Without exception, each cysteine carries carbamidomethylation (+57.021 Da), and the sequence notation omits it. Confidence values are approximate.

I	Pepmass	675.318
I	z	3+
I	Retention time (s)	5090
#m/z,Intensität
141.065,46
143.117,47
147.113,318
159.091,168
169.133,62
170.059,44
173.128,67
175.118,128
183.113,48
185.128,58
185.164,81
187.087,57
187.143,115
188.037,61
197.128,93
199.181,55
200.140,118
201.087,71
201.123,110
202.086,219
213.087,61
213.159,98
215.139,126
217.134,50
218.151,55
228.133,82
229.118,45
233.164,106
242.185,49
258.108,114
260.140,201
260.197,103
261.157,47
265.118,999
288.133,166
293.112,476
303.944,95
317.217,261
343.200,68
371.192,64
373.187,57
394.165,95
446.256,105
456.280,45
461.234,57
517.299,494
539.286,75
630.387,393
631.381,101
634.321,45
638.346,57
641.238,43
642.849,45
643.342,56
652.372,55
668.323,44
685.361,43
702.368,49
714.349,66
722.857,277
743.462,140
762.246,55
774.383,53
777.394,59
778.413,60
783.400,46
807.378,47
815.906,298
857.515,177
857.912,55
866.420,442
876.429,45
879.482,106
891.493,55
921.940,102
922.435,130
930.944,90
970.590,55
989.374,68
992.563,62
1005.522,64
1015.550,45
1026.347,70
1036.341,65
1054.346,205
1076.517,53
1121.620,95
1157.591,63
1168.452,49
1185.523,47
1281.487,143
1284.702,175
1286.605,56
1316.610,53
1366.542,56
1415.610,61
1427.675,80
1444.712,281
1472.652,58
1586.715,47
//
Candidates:
  YETWCYELNLIAEGLK with a sodium ion in place of a proton (+21.982 Da); the site is not settled | 0.90
Protein match: AMP deaminase 1 (Ampd1, Q3V1D3)
Fragment ions: {"y1+": 147.11, "imm(W)": 159.09, "int IA": 185.13, "int LN-CO": 200.14, "int AE": 201.09, "int LN": 228.13, "y2-H2O+": 242.19, "int AEG": 258.11, "int TW-CO": 260.14, "y2+": 260.20, "a2+": 265.12, "int TW": 288.13, "b2+": 293.11, "y3+": 317.22, "int IAEG": 371.19, "b3+": 394.17, "y4+": 446.26, "y5+": 517.30, "y6+": 630.39, "y11-NH3++": 634.32, "y11++": 642.85, "y12-NH3++": 714.35, "y12++": 722.86, "y7+": 743.46, "y13-NH3++": 807.38, "y13++": 815.91, "y8+": 857.52, "y14-NH3++": 857.91, "y14++": 866.42, "y15-H2O++": 921.94, "y15-NH3++": 922.44, "y15++": 930.94, "y9+": 970.59, "b7-H2O+": 1036.34, "b7+": 1054.35, "y10+": 1121.62, "b9+": 1281.49, "y11+": 1284.70, "y12-NH3+": 1427.68, "y12+": 1444.71}

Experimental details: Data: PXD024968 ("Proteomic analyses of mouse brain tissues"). The sample material stems from Mus musculus. Digestion protease: trypsin. Instrument: Q Exactive HF, HCD.